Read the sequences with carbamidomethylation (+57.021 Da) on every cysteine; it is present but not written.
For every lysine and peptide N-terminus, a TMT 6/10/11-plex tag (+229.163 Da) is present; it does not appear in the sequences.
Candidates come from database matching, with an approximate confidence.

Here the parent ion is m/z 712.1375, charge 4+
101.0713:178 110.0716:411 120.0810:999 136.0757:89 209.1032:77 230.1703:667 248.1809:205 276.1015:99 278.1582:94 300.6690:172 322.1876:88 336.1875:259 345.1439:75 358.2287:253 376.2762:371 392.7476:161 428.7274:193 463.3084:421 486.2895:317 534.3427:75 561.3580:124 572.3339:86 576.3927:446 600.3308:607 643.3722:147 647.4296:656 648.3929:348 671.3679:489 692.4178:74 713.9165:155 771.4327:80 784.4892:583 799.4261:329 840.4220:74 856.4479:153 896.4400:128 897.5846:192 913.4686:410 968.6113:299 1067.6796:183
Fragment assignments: imm F at 120.0810, whole tag at 230.1703, y4 at 647.4296, b3 at 600.3308, y5 at 784.4892, b4 at 671.3679, y3 at 576.3927, y2 at 463.3084, imm H at 110.0716, b7 at 913.4686, y1 at 376.2762, b5 at 799.4261, b2 at 486.2895, y7 at 968.6113, b1 at 358.2287, y8 at 1067.6796, imm Q at 101.0713, y5++ at 392.7476, b6 at 856.4479, a4 at 643.3722, b7-NH3 at 896.4400, int(ALH) at 322.1876, a3 at 572.3339, a5 at 771.4327, int(HA) at 209.1032, y8++ at 534.3427
Proposed sequence: QQNAQGGFSSTQDTVVALHALSK
Est. probability: 0.99
Next best: n/a
Formula: C117[13C]8H203N33[15N]2O40
Precursor mass error: +2.6 ppm
Cleavages seen: 14 of 22
Protein: Alpha-2-macroglobulin (A2M, P01023)
Species: Homo sapiens
Residues the ladder does not order: F8-V15, A17-L18

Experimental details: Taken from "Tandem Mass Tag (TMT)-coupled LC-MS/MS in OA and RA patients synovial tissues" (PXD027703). Sampled organism(s): Homo sapiens. Quantitative proteomics comparing synovial tissue from rheumatoid arthritis and osteoarthritis patients undergoing joint replacement. Patient samples were pooled into three groups per disease, TMT-labelled, combined into one multiplex and fractionated by high pH reversed phase; each run is one fraction of the mixed sample. Recorded for this sample: run type: fraction series; material: synovial tissue; mixed groups: rheumatoid arthritis pools and osteoarthritis pools; extract: high pH reversed-phase peptide fraction. The peptides come from proteins digested with trypsin. How were the spectra acquired? On Q Exactive, using HCD.